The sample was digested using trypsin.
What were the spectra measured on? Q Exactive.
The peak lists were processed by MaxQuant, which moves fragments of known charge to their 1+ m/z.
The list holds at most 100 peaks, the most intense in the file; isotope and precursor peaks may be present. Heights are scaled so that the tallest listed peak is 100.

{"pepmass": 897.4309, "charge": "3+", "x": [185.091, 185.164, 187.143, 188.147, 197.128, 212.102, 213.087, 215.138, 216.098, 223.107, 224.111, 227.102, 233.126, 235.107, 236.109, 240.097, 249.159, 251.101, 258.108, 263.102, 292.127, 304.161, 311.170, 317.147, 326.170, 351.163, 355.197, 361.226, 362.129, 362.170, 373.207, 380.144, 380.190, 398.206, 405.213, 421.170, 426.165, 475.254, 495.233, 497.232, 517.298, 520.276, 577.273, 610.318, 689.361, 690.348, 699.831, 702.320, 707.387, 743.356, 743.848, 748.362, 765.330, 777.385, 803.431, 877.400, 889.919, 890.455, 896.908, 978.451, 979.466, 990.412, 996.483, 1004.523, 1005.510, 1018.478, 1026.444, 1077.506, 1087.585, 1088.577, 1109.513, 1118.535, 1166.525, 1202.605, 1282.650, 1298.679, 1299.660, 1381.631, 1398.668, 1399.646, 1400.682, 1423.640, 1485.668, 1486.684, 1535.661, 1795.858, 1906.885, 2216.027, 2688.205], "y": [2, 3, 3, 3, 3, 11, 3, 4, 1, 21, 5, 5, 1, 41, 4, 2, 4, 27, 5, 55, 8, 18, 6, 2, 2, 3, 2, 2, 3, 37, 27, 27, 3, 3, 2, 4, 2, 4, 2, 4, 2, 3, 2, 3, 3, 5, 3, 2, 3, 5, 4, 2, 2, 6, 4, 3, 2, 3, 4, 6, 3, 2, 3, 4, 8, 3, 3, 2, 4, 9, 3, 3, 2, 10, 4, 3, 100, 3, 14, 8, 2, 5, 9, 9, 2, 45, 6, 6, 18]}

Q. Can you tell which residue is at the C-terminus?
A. K, that is, lysine.

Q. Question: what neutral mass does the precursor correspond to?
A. The expression (m/z − 1.00728) × 3 evaluates to 2689.271 Da.

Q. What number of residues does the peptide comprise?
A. 23 residues.

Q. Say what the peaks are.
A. y3 373.207, y4 520.276, y6 748.362, y7 877.400, y8 978.451, y12 1398.668, y12++ 699.831, y13++ 743.356, y16 1795.858, y19 2216.027, b2 263.102, b3 362.170, b4 475.254, y3-H2O 355.197, y12-NH3 1381.631, y16-NH3++ 889.919, y17-H2O 1906.885, y18-NH3++ 1018.478, a2 235.107, internal-PNV 311.170, internal-PNVS 398.206, internal-IYQ 405.213, internal-YQE 421.170, a2 isotope 236.109

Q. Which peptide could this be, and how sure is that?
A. {"DFVIYQEPNVSPSHVTENNFPEK": "99%"}

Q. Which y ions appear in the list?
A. y3, y4, y6, y7, y8, y12, y13, y16 and y19.

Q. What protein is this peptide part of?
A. ubiquitinyl hydrolase 1 (Otud4, A0ABK0LA32), residues 116 to 138.

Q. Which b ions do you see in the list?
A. b2, b3 and b4.